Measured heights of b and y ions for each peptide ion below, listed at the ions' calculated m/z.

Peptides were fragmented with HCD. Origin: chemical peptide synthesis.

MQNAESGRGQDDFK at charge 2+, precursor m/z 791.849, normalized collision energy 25
147.1128 13 y1
260.1064 17 b2
294.1812 100 y2
374.1493 3 b3
409.2082 26 y3
445.1864 7 b4
524.2351 3 y4
574.2289 8 b5
605.2784 2 y11++
645.2624 7 b12++
662.2998 21 y12++
709.3151 7 y6
718.7966 8 b13++
726.3291 7 y13++
874.3836 2 b8
922.4377 6 y8
1009.4697 16 y9
1059.4636 2 b10
1138.5123 9 y10
1174.4906 25 b11
1209.5494 7 y11
1289.5175 90 b12
1323.5924 11 y12
1436.5859 7 b13

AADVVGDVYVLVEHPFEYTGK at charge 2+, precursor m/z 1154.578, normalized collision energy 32
143.0815 10 b2
147.1128 3 y1
204.1343 11 y2
258.1085 100 b3
305.1819 16 y3
357.1768 94 b4
456.2453 29 b5
468.2453 19 y4
513.2667 6 b6
597.2878 7 y5
628.2937 34 b7
660.3351 3 y11++
709.8694 2 y12++
727.3621 20 b8
744.3563 10 y6
840.9352 3 y14++
841.4091 94 y7
890.4254 17 b9
926.9594 4 y16++
976.4937 4 y17++
978.4680 30 y8
989.4938 8 b10
1026.0278 2 y18++
1102.5779 3 b11
1107.5105 27 y9
1206.5790 30 y10
1319.6631 44 y11
1418.7314 21 y12
1467.7478 2 b14
1564.8005 2 b15
1581.7948 32 y13
1680.8632 8 y14
1795.8901 5 y15
1852.9116 20 y16
1951.9800 6 y17

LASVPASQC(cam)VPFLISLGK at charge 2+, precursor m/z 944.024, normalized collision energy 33
147.1128 4 y1
185.1284 39 b2
204.1343 16 y2
272.1605 52 b3
317.2183 10 y3
371.2289 4 b4
404.2504 44 y4
517.3344 15 y5
630.4185 8 y6
674.8683 2 y12++
758.9133 65 y14++
777.4869 3 y7
808.4474 4 y15++
874.5397 100 y8
973.6081 14 y9
1013.5084 2 b10
1133.6387 24 y10
1261.6973 7 y11
1348.7294 19 y12
1419.7665 10 y13
1516.8192 71 y14

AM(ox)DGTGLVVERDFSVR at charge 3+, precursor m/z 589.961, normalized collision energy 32
175.1190 11 y1
219.0798 11 b2
334.1067 4 b3
390.2116 4 y6++
454.7329 1 y7++
504.2671 6 y8++
508.2878 10 y4
553.8013 8 y9++
573.2846 1 b11++
610.3433 4 y10++
638.8541 27 y11++
689.3779 12 y12++
717.8886 43 y13++
775.4021 100 y14++
779.4158 2 y6

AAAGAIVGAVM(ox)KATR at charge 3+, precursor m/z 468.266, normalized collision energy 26
143.0815 57 b2
175.1190 2 y1
214.1186 11 b3
238.1530 1 y4++
271.1401 11 b4
276.1666 2 y2
311.6707 1 y5++
342.1772 9 b5
347.2037 3 y3
361.2049 2 y6++
396.7234 3 y7++
425.2342 31 y8++
455.2613 3 b6
474.7684 66 y9++
531.3104 42 y10++
554.3297 1 b7
566.8290 20 y11++
595.3397 73 y12++
611.3511 1 b8
622.3341 4 y5
630.8583 100 y13++
666.3768 11 y14++
721.4025 3 y6
792.4396 2 y7
849.4611 17 y8
948.5295 8 y9
1061.6135 1 y10

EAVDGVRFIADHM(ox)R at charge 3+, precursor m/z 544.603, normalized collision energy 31
175.1190 6 y1
201.0870 28 b2
230.1103 9 y3++
287.6237 4 y4++
300.1554 2 b3
322.1544 4 y2
323.1423 5 y5++
379.6843 1 y6++
415.1823 1 b4
453.2185 1 y7++
459.2133 27 y3
531.2691 9 y8++
574.2402 12 y4
580.8033 6 y9++
609.3140 66 y10++
645.2773 23 y5
655.8280 1 b12++
666.8275 100 y11++
716.3617 48 y12++
729.3457 1 b13++
751.8802 12 y13++
758.3614 2 y6
874.4418 10 b8
905.4298 2 y7
1173.5898 1 b11

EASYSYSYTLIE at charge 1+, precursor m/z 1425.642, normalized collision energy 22
538.2144 6 b5
638.3396 7 y5
701.2777 8 b6
725.3716 13 y6
788.3098 12 b7
888.4349 5 y7
951.3730 18 b8
975.4670 8 y8
1052.4208 36 b9
1165.5048 68 b10
1225.5623 4 y10
1278.5889 100 b11